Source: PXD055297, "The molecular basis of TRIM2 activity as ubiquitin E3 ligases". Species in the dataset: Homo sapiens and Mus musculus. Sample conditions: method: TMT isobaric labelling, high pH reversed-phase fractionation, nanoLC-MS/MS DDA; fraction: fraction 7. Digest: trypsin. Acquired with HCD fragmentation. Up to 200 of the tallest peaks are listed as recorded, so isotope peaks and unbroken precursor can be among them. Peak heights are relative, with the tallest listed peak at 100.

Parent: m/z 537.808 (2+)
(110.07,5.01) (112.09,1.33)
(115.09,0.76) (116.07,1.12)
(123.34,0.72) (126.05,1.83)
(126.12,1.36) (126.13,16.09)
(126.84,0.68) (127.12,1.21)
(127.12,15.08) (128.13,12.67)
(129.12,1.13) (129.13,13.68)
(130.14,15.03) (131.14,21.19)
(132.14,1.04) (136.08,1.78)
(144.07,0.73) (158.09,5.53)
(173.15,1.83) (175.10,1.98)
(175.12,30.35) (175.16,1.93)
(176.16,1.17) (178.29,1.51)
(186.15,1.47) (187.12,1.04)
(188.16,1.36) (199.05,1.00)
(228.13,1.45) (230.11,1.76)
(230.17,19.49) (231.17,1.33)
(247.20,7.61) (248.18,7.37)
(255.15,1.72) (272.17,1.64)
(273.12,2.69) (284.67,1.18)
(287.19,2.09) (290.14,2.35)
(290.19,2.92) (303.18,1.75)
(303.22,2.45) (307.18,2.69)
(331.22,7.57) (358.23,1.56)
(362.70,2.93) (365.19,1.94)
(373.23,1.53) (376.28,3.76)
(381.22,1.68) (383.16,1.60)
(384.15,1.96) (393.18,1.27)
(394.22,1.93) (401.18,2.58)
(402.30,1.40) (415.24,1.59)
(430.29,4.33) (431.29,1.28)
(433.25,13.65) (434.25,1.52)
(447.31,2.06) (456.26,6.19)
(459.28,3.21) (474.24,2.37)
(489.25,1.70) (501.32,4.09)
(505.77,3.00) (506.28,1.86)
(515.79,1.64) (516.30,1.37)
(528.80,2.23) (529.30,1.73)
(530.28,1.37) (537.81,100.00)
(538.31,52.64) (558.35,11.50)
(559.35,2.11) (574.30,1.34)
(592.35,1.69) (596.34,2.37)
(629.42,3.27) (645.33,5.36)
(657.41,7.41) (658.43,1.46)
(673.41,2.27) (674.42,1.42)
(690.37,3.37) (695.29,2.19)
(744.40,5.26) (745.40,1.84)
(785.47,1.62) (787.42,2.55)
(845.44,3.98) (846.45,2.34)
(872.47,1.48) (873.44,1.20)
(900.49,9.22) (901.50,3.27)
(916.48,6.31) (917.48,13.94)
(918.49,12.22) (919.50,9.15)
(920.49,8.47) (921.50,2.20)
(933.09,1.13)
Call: [+229.1629]-TVAGVQDR, confident, 99%
Mods: a TMT 6/10/11-plex tag on the N-terminus | Elemental formula: C42[13C]4H80N13[15N]O15 | Intensity explained: 66% | Bonds covered: 7 of 7 | Order not shown by the fragments: none
Peak labels: 112.09 (R-NH3 immonium), 126.12 (reporter), 126.13 (reporter), 127.12 (reporter), 128.13 (reporter), 129.13 (reporter), 130.14 (reporter), 131.14 (reporter), 132.14 (reporter iso1), 158.09 (y1-NH3), 175.12 (y1), 228.13 (int(VAG)), 230.17 (tag ion), 231.17 (tag ion iso1), 273.12 (y2-NH3), 290.14 (y2), 303.22 (a1), 331.22 (b1), 401.18 (y3-NH3), 402.30 (a2), 430.29 (b2), 431.29 (b2 iso1), 501.32 (b3), 528.80 (prec-H2O^2+), 529.30 (prec-H2O^2+ iso1), 537.81 (prec^2+), 538.31 (prec^2+ iso1), 558.35 (b4), 559.35 (b4 iso1), 574.30 (y5), 629.42 (a5), 645.33 (y6), 657.41 (b5), 744.40 (y7), 745.40 (y7 iso1), 785.47 (b6), 900.49 (b7), 901.50 (b7 iso1)